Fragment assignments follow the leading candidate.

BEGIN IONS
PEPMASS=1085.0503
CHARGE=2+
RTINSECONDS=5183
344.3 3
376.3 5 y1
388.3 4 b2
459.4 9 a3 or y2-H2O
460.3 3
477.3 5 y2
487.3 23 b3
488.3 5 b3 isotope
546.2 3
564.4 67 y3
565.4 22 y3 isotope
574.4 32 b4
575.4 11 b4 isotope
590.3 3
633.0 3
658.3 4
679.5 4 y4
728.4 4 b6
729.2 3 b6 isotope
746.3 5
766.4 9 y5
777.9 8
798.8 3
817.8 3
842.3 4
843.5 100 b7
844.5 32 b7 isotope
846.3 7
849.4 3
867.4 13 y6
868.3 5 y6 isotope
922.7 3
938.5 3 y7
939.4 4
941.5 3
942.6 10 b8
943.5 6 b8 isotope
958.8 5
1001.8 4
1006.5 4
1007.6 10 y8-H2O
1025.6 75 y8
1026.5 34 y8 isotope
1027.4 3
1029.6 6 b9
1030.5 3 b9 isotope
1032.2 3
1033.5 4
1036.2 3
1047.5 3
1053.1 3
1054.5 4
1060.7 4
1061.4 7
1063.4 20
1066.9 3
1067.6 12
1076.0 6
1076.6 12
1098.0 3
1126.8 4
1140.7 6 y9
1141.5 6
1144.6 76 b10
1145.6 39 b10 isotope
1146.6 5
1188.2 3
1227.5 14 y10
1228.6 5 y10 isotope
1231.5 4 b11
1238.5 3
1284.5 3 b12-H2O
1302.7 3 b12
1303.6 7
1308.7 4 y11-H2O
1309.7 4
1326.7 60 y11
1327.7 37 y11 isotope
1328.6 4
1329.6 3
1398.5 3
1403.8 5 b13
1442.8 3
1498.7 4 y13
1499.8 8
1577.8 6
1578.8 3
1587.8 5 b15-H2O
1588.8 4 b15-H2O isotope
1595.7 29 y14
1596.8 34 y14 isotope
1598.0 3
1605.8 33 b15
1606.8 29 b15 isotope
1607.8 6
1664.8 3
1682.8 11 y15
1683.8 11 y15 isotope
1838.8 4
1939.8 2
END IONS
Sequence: [+229.1629]-TGVSPGDVSDSATSDSTK[+229.1629]
Match confidence: almost certain, 99%
Mods: a TMT 6/10/11-plex tag on the N-terminus and a TMT 6/10/11-plex tag on K18; Formula: C83[13C]8H151N21[15N]2O37; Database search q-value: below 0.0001; From protein: Rho GTPase-activating protein 21 (ARHGAP21, Q5T5U3); Residues: 1375-1392; Organism: Homo sapiens; Order not shown by the fragments: T1-G2

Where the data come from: Origin (species): Homo sapiens. Enzyme: trypsin. Which instrument and fragmentation? Orbitrap Fusion and CID. Fragments were measured at unit resolution, so match them within 0.5 m/z.